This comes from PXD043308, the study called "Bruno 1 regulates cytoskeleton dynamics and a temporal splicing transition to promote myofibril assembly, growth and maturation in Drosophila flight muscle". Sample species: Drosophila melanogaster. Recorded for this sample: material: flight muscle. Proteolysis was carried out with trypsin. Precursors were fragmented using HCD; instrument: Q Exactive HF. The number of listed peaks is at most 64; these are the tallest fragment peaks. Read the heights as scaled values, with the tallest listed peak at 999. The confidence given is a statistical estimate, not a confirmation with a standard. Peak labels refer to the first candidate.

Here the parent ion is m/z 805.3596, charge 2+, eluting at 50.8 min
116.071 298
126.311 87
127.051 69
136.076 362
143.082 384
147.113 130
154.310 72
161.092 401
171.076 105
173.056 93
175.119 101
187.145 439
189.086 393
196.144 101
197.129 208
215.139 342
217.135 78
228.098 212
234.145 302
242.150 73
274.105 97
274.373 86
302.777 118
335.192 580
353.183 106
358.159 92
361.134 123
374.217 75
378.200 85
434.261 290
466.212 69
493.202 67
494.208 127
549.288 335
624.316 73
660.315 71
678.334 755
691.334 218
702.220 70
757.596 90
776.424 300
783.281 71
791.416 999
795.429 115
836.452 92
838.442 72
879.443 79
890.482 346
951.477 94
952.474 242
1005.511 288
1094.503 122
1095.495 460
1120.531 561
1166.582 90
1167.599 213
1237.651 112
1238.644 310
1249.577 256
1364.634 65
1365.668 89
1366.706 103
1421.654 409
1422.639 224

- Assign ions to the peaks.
  y_1 +K = 147.11 | y_2 +S = 234.15 | y_3 +T = 335.19 | y_4 +V = 434.26 | y_5 +D = 549.29 | y_6 +E = 678.33 | y_7 +I = 791.42 | y_8 +V = 890.48 | y_9 +D = 1005.51 | y_10 +D = 1120.53 | y_11 +E = 1249.58 | b_2 +ST = 189.09 | b_4 +GD = 361.13 | y_6-18 = 660.32 | b_2-18 = 171.08 | b_3-18 = 228.10 | b_7-18 = 702.22 | a_2 = 161.09 | internal GD = 173.06 | internal TGD = 274.11 | internal IED = 358.16

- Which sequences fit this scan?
  STGDEDDVIEDVTSK, 99%

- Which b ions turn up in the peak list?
  b2 and b4.

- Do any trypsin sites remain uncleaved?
  None present.

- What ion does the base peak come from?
  Ion: y_7. m/z: 791.416. Corresponds to the last 7 residues (IEDVTSK), charge 1+.

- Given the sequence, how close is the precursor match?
  Against the calculated m/z of 805.3574, the error is +2.7 ppm.